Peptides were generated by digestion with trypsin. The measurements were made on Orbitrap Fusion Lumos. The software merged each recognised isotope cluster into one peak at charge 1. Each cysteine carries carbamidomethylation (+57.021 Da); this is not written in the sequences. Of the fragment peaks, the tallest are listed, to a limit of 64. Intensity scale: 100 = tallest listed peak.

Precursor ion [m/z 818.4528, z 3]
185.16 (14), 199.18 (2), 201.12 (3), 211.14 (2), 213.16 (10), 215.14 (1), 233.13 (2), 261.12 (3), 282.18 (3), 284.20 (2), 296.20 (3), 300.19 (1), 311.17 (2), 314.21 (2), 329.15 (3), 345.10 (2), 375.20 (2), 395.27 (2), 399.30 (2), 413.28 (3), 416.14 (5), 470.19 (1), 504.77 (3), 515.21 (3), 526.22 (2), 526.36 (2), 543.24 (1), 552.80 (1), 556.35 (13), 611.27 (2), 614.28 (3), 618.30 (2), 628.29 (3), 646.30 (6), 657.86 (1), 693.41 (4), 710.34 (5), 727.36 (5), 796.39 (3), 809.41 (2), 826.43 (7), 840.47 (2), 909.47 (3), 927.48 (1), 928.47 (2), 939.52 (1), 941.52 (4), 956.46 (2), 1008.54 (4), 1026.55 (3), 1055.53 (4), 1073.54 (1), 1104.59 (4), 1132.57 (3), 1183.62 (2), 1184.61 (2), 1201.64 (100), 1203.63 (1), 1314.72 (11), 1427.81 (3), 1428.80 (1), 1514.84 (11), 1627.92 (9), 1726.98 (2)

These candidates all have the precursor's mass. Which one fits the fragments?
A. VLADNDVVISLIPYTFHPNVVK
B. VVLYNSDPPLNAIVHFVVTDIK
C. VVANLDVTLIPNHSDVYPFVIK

A
Matching b and y ions: 20 for A, 0 for B and 0 for C.

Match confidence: firm
Matched peaks: [(185.16, "a2"), (201.12, "int IS"), (211.14, "int IP"), (213.16, "b2"), (282.18, "int VIS-H2O"), (284.20, "b3"), (296.20, "int ISL-H2O"), (300.19, "int VIS"), (311.17, "int PNV"), (314.21, "int ISL"), (329.15, "int NDV"), (345.10, "int DND"), (413.28, "int VISL"), (416.14, "int ADND"), (552.80, "y9++"), (556.35, "y5"), (611.27, "b6-NH3"), (628.29, "b6"), (646.30, "int PYTFH"), (657.86, "y11++"), (693.41, "y6"), (710.34, "b7-NH3"), (727.36, "b7"), (809.41, "b8-NH3"), (826.43, "b8"), (840.47, "y7"), (939.52, "b9"), (941.52, "y8"), (1008.54, "b10-H2O"), (1026.55, "b10"), (1104.59, "y9"), (1183.62, "y10-H2O"), (1184.61, "y10-NH3"), (1201.64, "y10"), (1314.72, "y11"), (1427.81, "y12"), (1514.84, "y13"), (1627.92, "y14"), (1726.98, "y15")]